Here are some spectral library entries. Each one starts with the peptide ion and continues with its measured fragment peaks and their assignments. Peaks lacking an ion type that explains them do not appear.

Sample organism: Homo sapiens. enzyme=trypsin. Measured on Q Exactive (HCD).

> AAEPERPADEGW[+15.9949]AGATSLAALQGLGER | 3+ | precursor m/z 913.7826
143.082 20 b2
175.119 21 y1
227.103 7 EP internal
272.124 9 b3
361.183 34 y3
383.204 10 PER internal
474.265 12 y4
531.289 75 y5
642.322 11 y6-NH3
654.319 16 b6
659.348 54 y6
663.292 26 b12^2+
666.319 10 PERPAD internal
698.807 16 b13^2+
727.319 21 b14^2+
762.841 18 b15^2+
763.341 19 b15^2+ isotope
772.430 62 y7
804.365 8 b16-H2O^2+
804.864 9 b16-H2O^2+ isotope
813.363 11 b16^2+
822.409 8 b8
843.469 100 y8
847.877 7 b17-H2O^2+
848.375 11 b17-H2O^2+ isotope
937.437 19 b9
948.941 7 b19^2+
1027.595 40 y10
1066.479 11 b10
1114.623 53 y11
1123.505 32 b11
1215.670 44 y12
1286.710 12 y13
1343.727 31 y14
1396.605 19 b13
1414.775 10 y15
1453.630 9 b14
1524.661 13 b15
Chance of being right: 90%

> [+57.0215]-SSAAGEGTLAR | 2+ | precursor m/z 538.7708
129.066 10 AG internal
141.066 12 SA-H2O internal
158.092 10 y1-NH3
159.077 18 SA internal
169.061 9 GE-H2O internal
175.119 51 y1
187.072 29 GE internal
204.098 12 a2
214.082 51 b2-H2O
232.093 18 b2
240.098 25 AGE-H2O internal
246.157 7 y2
258.108 11 AGE internal
285.119 11 b3-H2O
303.130 15 b3
517.311 45 y5
529.764 7 prec-H2O^2+
646.356 16 y6
703.373 97 y7
774.411 95 y8
845.448 100 y9
914.469 7 y10-H2O
932.481 22 y10
Chance of being right: 85%